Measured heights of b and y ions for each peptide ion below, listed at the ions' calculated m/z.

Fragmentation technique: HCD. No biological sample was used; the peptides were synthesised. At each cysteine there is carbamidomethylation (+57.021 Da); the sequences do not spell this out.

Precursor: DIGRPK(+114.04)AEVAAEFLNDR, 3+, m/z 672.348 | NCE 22
175.119 6% (y1)
229.118 21% (b2)
286.140 4% (b3)
397.196 6% (y6++)
404.189 24% (y3)
426.738 6% (b7++)
432.714 5% (y7++)
442.241 19% (b4)
468.233 6% (y8++)
491.259 17% (b8++)
517.273 41% (y4)
517.767 10% (y9++)
540.793 68% (b9++)
576.312 73% (b10++)
611.831 61% (b11++)
664.341 78% (y5)
676.352 64% (b12++)
749.886 34% (b13++)
787.402 15% (y13++)
793.384 69% (y6)
806.428 18% (b14++)
852.469 20% (b7)
864.421 100% (y7)
893.963 57% (y15++)
935.458 86% (y8)
981.511 22% (b8)
1034.526 14% (y9)
1080.580 15% (b9)
1151.617 7% (b10)

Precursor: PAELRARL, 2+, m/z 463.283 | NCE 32
132.102 15% (y1)
169.097 51% (b2)
258.174 33% (y4++)
298.140 34% (b3)
314.716 100% (y5++)
359.240 20% (y3)
379.238 8% (y6++)
397.735 43% (b7++)
411.224 6% (b4)
414.756 14% (y7++)
515.341 7% (y4)
567.325 8% (b5)
628.425 5% (y5)
638.362 7% (b6)
757.468 7% (y6)
794.463 7% (b7)
828.505 11% (y7)

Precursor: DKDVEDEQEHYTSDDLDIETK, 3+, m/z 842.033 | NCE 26
147.113 13% (y1)
244.129 36% (b2)
248.160 47% (y2)
359.156 41% (b3)
377.203 14% (y3)
458.225 28% (b4)
490.287 28% (y4)
587.267 8% (b5)
605.314 5% (y5)
613.252 41% (b10++)
694.784 26% (b11++)
702.294 12% (b6)
718.398 14% (y6)
718.831 15% (y12++)
745.307 13% (b12++)
783.352 3% (y13++)
831.337 6% (b7)
833.425 14% (y7)
846.337 10% (b14++)
847.381 10% (y14++)
903.850 17% (b15++)
911.903 21% (y15++)
948.452 8% (y8)
959.395 4% (b8)
960.393 9% (b16++)
969.416 32% (y16++)
1017.906 33% (b17++)
1033.937 58% (y17++)
1035.484 27% (y9)
1074.448 12% (b18++)
1083.471 45% (y18++)
1088.438 9% (b9)
1136.532 42% (y10)
1138.969 15% (b19++)
1140.985 100% (y19++)
1189.493 5% (b20++)
1225.497 6% (b10)
1299.595 24% (y11)
1436.654 5% (y12)

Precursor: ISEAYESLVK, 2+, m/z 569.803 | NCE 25
147.113 14% (y1)
201.123 70% (b2)
246.181 7% (y2)
330.166 13% (b3)
359.265 3% (y3)
369.705 4% (y6++)
401.203 13% (b4)
446.297 16% (y4)
469.745 4% (y8++)
513.261 9% (y9++)
564.266 3% (b5)
575.340 22% (y5)
693.309 2% (b6)
738.403 49% (y6)
780.341 2% (b7)
809.440 57% (y7)
938.483 86% (y8)
992.494 1% (b9)
1025.515 100% (y9)

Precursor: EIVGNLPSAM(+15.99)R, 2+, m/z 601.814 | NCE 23
175.119 2% (y1)
243.134 26% (b2)
289.142 1% (y5++)
322.154 2% (y2)
342.202 8% (b3)
393.191 2% (y3)
399.224 2% (b4)
431.216 2% (y8++)
480.223 4% (y4)
480.750 33% (y9++)
513.267 12% (b5)
537.292 2% (y10++)
577.276 100% (y5)
626.351 14% (b6)
690.360 14% (y6)
804.403 7% (y7)
861.425 28% (y8)
960.493 17% (y9)